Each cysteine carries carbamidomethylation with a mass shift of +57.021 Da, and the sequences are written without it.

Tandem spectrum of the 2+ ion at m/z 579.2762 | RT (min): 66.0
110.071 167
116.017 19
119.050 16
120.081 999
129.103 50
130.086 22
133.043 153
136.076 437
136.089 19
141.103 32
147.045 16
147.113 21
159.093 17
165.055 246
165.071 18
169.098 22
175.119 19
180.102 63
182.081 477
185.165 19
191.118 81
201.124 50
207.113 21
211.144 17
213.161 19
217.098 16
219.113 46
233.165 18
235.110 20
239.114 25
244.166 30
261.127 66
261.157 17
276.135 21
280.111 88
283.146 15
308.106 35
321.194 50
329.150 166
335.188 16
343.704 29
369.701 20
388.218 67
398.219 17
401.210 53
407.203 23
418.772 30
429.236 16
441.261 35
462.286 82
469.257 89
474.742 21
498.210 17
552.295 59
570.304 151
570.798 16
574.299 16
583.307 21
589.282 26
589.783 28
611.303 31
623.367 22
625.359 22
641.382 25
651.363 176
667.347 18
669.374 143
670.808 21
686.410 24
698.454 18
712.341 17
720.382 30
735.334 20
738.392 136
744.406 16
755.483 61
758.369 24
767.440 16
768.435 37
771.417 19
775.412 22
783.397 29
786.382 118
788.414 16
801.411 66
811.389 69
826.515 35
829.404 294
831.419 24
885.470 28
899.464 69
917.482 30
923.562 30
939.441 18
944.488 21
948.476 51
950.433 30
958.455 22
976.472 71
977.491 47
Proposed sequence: AFLHTVCFY [confident, 99%]
Matched intensity: 63%
Bond coverage: 6 of 8
Order not shown by the fragments: A1-F2, L3-H4
Explained peaks: imm. H = 110.071, imm. F = 120.081, imm. C(cam) = 133.043, imm. Y = 136.076, y_1 = 182.081, a_2 = 191.118, internal TV = 201.124, b_2 = 219.113, internal HT = 239.114, internal CF-28 = 280.111, internal CF = 308.106, y_2 = 329.150, b_6(2+) = 335.188, internal FLH = 398.219, a_4 = 441.261, b_4 = 469.257, b_5-18 = 552.295, b_5 = 570.304, a_6 = 641.382, b_6-18 = 651.363, b_6 = 669.374, a_7 = 801.411, b_7-18 = 811.389, b_7 = 829.404, y_7 = 939.441, a_8 = 948.476, b_8-18 = 958.455, b_8 = 976.472

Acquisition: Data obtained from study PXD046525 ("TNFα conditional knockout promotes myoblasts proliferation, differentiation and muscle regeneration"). Sampled organism(s): Mus musculus. Sample conditions: material: primary myoblasts; genotype: floxed control (Tnf flox); time: 2 days differentiation; extract: nuclear protein fraction. Protein cleavage by trypsin. Recorded with HCD fragmentation (instrument: Orbitrap Exploris 480).